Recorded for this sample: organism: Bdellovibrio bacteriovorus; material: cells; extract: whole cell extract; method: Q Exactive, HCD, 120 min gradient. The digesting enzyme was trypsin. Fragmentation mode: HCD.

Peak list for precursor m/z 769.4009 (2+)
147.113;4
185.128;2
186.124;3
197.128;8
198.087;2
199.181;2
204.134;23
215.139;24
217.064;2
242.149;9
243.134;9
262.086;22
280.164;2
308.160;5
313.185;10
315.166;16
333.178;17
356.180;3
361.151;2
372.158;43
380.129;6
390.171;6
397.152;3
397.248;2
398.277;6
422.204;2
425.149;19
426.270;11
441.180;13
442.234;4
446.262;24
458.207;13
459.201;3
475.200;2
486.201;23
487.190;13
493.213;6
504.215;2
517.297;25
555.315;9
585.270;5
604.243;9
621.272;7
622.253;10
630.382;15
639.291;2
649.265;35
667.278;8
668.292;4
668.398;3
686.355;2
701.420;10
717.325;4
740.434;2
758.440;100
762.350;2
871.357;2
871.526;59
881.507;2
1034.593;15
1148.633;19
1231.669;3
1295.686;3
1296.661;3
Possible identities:
#1 EIM[+15.9949]NYIGALALEGK [99%]
Chemical formula: C68H112N16O22S; Calculated mass: 1536.7858 Da; Intensity explained: 78%; Cleavages seen: 12 of 13; Observed mass: 1536.787 Da
Annotation: 147.113 (y1); 204.134 (y2); 333.178 (y3); 446.262 (y4); 517.297 (y5); 630.382 (y6); 701.420 (y7); 758.440 (y8); 871.526 (y9); 1034.593 (y10); 1148.633 (y11); 243.134 (b2); 390.171 (b3); 504.215 (b4); 667.278 (b5); 186.124 (y2-H2O); 315.166 (y3-H2O); 740.434 (y8-H2O); 1231.669 (y12-CH4SO); 372.158 (b3-H2O); 486.201 (b4-H2O); 487.190 (b4-NH3); 649.265 (b5-H2O); 762.350 (b6-H2O); 215.139 (a2); 185.128 (int. AL); 242.149 (int. IGA); 262.086 (int. M[+15.9949]N); 313.185 (int. GALA); 425.149 (int. M[+15.9949]NY)